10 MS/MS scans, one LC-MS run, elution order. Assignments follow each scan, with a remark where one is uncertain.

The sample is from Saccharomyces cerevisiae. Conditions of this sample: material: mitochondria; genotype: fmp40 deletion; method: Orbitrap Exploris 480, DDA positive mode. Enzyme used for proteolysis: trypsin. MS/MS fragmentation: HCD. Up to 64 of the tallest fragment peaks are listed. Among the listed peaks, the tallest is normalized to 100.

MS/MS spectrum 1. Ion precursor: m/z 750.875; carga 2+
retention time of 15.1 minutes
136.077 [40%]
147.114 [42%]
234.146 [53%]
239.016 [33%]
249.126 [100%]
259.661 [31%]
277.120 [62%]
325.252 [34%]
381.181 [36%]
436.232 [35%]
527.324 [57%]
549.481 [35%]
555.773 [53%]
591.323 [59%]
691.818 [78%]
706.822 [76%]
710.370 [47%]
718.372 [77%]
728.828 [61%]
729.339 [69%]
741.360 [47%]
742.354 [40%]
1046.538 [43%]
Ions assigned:
147.114 → y1+ +K
234.146 → y2+ +S
381.181 → y3+ +M[Oxidation]
591.323 → y5+ +PL
555.773 → y10++
277.120 → b2+ +EF
527.324 → y5-CH4SO+
710.370 → y6-H2O+
1046.538 → y10-CH4SO+
249.126 → a2+
718.372 → p-CH4SO++
741.360 → p-H2O++
Top hit: EFLGTHSHPLM[Oxidation]SK via the M+1 peak
Reliability: confident
Matched intensity: 56%
Neutral mass: 1499.735 Da (M+1 peak)

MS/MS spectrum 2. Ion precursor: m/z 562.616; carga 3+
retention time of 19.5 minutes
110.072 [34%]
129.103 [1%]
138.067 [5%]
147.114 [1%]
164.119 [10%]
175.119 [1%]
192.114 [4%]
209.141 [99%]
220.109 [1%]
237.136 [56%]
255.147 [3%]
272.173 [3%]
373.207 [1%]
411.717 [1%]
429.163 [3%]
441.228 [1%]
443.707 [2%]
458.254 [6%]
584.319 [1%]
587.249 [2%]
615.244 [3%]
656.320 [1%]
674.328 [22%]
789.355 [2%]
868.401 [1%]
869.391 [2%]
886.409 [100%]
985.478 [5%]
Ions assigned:
147.114 → y1+ +K
373.207 → y3+ +PE
584.319 → b5+
656.320 → b10++
129.103 → y1-H2O+
110.072 → Imm-H
Top hit: KRPSDEHFQWPEK via the M+2 peak
Reliability: tentative
Neutral mass: 1684.826 Da (M+2 peak)

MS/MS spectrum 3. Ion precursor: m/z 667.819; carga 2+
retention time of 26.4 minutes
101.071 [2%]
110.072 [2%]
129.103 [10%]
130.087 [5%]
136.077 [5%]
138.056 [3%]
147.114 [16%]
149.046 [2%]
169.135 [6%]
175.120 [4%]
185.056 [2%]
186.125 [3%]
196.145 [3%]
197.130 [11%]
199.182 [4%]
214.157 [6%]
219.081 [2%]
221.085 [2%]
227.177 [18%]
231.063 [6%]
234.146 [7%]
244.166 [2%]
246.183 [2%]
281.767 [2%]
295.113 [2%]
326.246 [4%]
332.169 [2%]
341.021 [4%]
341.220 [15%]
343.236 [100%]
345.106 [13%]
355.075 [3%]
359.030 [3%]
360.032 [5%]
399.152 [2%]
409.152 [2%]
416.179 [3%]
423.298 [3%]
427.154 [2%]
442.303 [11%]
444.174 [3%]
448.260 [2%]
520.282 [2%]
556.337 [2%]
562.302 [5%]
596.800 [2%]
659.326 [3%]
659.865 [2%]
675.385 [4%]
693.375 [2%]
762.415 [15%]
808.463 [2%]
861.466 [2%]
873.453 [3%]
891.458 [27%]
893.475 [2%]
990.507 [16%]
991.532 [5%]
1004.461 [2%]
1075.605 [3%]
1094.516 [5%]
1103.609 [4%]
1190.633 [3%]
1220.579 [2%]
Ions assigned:
175.120 → y1+ +R
448.260 → y4+ +SSV
562.302 → y5+ +N
675.385 → y6+ +L
762.415 → y7+ +S
891.458 → y8+ +E
231.063 → b2+ +N[Deamidated]D
345.106 → b3+ +N
444.174 → b4+ +V
873.453 → y8-H2O+
427.154 → b4-NH3+
416.179 → a4+
Top hit: N[Deamidated]DNVESLNSSVR
Reliability: fairly confident
Matched intensity: 21%
Neutral mass: 1333.623 Da

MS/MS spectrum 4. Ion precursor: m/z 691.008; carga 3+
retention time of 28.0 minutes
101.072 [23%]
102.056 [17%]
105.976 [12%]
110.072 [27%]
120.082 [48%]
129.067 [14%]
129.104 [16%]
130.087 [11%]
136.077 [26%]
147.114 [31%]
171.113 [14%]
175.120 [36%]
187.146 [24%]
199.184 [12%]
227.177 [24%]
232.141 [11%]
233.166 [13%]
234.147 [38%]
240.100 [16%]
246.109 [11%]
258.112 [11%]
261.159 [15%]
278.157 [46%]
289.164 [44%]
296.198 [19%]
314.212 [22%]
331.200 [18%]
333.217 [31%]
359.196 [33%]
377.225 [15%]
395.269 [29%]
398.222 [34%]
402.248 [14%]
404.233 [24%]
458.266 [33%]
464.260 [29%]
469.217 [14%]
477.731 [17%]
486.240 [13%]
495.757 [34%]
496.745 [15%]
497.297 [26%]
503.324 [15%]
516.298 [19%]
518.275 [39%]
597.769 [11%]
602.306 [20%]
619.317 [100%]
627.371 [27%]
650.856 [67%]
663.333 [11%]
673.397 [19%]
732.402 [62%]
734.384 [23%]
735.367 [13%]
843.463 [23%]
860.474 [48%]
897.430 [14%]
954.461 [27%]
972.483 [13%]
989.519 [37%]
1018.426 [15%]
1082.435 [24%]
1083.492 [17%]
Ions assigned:
175.120 → y1+ +R
404.233 → y3+ +TQ
518.275 → y4+ +N
619.317 → y5+ +T
732.402 → y6+ +L
860.474 → y7+ +Q
989.519 → y8+ +E
261.159 → b2+ +LF
398.222 → b3+ +H
497.297 → b4+ +V
897.430 → b8+
954.461 → b9+ +G
477.731 → b9++
602.306 → y5-NH3+
972.483 → y8-NH3+
486.240 → y8-H2O++
469.217 → b9-NH3++
597.769 → b11-NH3++
233.166 → a2+
101.072 → Imm-Q
102.056 → Imm-E
110.072 → Imm-H
120.082 → Imm-F
Top hit: LFHVNGNN[Deamidated]GQEQLTNTQR
Reliability: tentative
Also possible: LFHVN[Deamidated]GNNGQEQLTNTQR (doubtful); LFHVNGN[Deamidated]NGQEQLTNTQR (doubtful)
Neutral mass: 2070.002 Da

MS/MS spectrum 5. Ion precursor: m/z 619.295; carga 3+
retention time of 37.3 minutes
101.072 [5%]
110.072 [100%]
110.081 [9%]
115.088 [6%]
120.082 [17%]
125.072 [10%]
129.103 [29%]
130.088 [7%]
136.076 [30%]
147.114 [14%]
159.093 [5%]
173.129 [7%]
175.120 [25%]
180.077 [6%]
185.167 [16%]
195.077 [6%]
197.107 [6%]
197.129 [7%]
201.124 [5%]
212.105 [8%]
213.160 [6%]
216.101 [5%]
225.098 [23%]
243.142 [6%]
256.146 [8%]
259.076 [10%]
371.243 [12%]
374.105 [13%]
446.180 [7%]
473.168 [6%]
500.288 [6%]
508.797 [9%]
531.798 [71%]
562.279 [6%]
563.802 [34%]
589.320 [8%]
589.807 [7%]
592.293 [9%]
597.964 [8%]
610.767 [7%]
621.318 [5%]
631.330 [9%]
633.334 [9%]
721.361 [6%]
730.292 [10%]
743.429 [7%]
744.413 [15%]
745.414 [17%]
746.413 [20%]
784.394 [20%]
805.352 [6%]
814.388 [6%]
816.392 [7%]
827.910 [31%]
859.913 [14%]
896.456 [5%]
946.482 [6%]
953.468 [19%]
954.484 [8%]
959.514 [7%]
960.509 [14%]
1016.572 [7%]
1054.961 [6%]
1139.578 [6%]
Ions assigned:
175.120 → y1+ +R
563.802 → y8++
621.318 → y9++ +N[Deamidated]
816.392 → y13++
859.913 → y14++ +S
225.098 → b2+ +HS
730.292 → b7+
743.429 → y6-CH4SO+
946.482 → y7-NH3+
531.798 → y8-CH4SO++
589.320 → y9-CH4SO++
784.394 → y13-CH4SO++
827.910 → y14-CH4SO++
197.107 → a2+
597.964 → p-CH4SO+++
101.072 → Imm-Q
110.072 → Imm-H
120.082 → Imm-F
136.076 → Imm-Y
Top hit: HSGFGEN[Deamidated]YRPQM[Oxidation]FIR
Reliability: tentative
Neutral mass: 1854.863 Da

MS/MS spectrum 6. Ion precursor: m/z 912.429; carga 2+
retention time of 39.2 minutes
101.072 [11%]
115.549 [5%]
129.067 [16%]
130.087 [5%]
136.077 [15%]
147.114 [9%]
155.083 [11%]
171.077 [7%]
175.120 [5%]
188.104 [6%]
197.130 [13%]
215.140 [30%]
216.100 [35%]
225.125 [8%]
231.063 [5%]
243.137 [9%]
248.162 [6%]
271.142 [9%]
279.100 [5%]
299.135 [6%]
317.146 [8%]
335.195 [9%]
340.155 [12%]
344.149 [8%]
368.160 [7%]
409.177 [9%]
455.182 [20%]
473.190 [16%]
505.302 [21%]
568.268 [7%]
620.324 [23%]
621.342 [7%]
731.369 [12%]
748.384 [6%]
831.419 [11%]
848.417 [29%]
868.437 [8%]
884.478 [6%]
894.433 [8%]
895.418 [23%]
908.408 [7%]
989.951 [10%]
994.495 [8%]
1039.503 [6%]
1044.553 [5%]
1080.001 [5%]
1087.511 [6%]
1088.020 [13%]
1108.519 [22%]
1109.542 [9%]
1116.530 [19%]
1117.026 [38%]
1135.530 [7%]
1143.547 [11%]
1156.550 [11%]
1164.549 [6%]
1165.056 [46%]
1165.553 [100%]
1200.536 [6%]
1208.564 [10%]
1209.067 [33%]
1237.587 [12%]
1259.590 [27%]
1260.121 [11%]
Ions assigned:
147.114 → y1+ +K
248.162 → y2+ +T
335.195 → y3+ +S
505.302 → y5+ +GL
620.324 → y6+ +N[Deamidated]
748.384 → y7+ +Q
895.418 → y8+ +M[Oxidation]
994.495 → y9+ +V
1108.519 → y10+ +N
1237.587 → y11+ +E
243.137 → b2+ +EI
473.190 → b4+ +DD
130.087 → y1-NH3+
731.369 → y7-NH3+
225.125 → b2-H2O+
340.155 → b3-H2O+
455.182 → b4-H2O+
568.268 → b5-H2O+
215.140 → a2+
344.149 → internal IDD
101.072 → Imm-Q
Top hit: EIDDLENVM[Oxidation]QN[Deamidated]GLSTK via the M+1 peak
Reliability: fairly confident
Matched intensity: 31%
Neutral mass: 1822.843 Da (M+1 peak)

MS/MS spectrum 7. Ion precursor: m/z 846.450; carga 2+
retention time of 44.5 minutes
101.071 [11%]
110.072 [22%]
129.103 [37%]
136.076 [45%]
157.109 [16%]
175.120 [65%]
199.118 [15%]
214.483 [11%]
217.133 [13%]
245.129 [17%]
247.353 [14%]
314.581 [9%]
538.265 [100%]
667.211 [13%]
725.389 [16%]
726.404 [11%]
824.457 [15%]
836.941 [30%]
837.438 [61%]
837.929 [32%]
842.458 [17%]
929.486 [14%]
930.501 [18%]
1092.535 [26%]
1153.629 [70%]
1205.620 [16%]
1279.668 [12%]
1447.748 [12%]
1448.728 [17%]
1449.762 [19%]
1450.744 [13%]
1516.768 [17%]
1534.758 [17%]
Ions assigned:
175.120 → y1+ +R
538.265 → y4+ +AYE
1279.668 → y11+
1447.748 → y13+ +PA
1534.758 → y14+ +S
725.389 → b7+
824.457 → b8+ +V
1153.629 → b11+ +TLD
1516.768 → b14+ +AYE
157.109 → y1-H2O+
836.941 → p-H2O++
837.438 → p-NH3++
136.076 → Imm-Y
Top hit: RSPALAEVTLDAYER via the M+1 peak
Reliability: confident
Matched intensity: 58%
Neutral mass: 1690.885 Da (M+1 peak)

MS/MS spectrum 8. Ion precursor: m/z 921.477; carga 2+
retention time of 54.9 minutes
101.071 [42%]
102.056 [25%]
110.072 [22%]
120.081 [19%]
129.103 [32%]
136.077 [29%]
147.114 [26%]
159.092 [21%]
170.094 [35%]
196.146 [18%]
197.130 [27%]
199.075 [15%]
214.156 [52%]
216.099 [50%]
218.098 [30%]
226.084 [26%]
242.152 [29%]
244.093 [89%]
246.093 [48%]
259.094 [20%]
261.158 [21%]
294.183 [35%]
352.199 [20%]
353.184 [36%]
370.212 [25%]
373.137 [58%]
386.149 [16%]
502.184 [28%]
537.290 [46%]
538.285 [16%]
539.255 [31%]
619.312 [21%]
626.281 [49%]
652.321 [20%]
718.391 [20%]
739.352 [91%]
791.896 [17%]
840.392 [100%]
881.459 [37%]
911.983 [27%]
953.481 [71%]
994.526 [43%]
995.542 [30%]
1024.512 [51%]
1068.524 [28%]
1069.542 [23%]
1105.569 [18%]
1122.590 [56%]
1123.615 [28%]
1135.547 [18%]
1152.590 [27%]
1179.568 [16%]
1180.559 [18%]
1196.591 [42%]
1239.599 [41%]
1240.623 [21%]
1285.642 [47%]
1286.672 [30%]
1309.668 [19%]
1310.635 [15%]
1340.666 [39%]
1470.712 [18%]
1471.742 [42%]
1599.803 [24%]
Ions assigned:
147.114 → y1+ +K
619.312 → y5+
718.391 → y6+ +V
881.459 → y7+ +Y
994.526 → y8+ +L
1122.590 → y9+ +Q
1471.742 → y11+ +WY
1599.803 → y12+ +Q
242.152 → b2+ +QI
370.212 → b3+ +Q
129.103 → y1-H2O+
1105.569 → y9-NH3+
791.896 → y12-NH3++
352.199 → b3-H2O+
353.184 → b3-NH3+
538.285 → b4-H2O+
101.071 → a1+
214.156 → a2+
911.983 → p-H2O++
136.077 → Imm-Y
159.092 → Imm-W
Top hit: QIQWYQLYVNSDRK via the M+1 peak
Reliability: confident
Matched intensity: 30%
Neutral mass: 1840.939 Da (M+1 peak)

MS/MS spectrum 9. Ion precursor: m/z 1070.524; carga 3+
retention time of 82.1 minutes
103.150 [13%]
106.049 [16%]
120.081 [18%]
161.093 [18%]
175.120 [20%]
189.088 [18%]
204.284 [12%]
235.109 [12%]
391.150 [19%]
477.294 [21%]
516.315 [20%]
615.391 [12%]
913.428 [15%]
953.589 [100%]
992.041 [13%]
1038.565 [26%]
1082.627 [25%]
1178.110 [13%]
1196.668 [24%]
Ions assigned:
175.120 → y1+ +R
516.315 → y4+ +ELV
615.391 → y5+ +V
953.589 → y8+ +PQL
477.294 → y8++
1082.627 → y9+ +E
1196.668 → y10+ +N
189.088 → b2+ +TS
391.150 → b4+ +SD
1038.565 → y18-H2O++
161.093 → a2+
235.109 → internal FS
120.081 → Imm-F
Top hit: TSSDFTTDM[Oxidation]LIHADFSNLNEPQLVELVR via the M+1 peak
Reliability: tentative
Also possible: TSSDFTTDM[Oxidation]LIHADFSN[Deamidated]LNEPQLVELVR (tentative)
Deamidation and a 13C precursor both add about 1 Da.
Neutral mass: 3208.550 Da (M+1 peak)

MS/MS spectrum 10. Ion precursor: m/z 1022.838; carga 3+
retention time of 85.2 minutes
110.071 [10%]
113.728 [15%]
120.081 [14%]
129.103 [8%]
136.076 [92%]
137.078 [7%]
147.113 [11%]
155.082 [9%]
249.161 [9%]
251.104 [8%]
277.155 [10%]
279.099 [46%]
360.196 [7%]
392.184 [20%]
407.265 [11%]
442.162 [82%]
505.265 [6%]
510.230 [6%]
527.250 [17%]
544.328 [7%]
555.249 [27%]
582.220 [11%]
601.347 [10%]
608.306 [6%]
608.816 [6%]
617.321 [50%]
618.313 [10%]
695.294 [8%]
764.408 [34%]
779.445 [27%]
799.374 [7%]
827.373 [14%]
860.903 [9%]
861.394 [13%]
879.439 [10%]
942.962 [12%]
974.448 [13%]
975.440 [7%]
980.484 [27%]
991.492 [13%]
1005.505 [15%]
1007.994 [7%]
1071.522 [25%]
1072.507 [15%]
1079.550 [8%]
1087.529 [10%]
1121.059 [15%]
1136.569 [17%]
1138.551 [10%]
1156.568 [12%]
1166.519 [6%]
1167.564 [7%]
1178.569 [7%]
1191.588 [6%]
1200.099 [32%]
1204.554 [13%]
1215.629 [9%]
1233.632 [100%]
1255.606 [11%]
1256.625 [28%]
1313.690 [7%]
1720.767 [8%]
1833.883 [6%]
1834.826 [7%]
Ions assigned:
147.113 → y1+ +K
407.265 → y3+ +FL
544.328 → y4+ +H
601.347 → y5+ +G
764.408 → y6+ +Y
879.439 → y7+ +D
980.484 → y8+ +T
1079.550 → y9+ +V
1136.569 → y10+ +G
1233.632 → y11+ +P
617.321 → y11++
1071.522 → y20++
1121.059 → y21++ +V
1156.568 → y22++ +A
1200.099 → y23++ +S
1256.625 → y24++ +I
279.099 → b2+ +YD
442.162 → b3+ +Y
555.249 → b4+ +L
1204.554 → b11+
1720.767 → b16+
1833.883 → b17+ +I
129.103 → y1-H2O+
1215.629 → y11-H2O+
608.306 → y11-H2O++
1191.588 → y23-NH3++
251.104 → a2+
527.250 → a4+
155.082 → internal PG
249.161 → internal YL-CO
277.155 → internal YL
392.184 → internal DYL
505.265 → internal DYLI
110.071 → Imm-H
120.081 → Imm-F
136.076 → Imm-Y
Top hit: YDYLISAVGAEPNTFGIPGVTDYGHFLK plus a sodium ion in place of a proton (+21.982 Da), site not determined
Reliability: fairly confident
Neutral mass: 3065.492 Da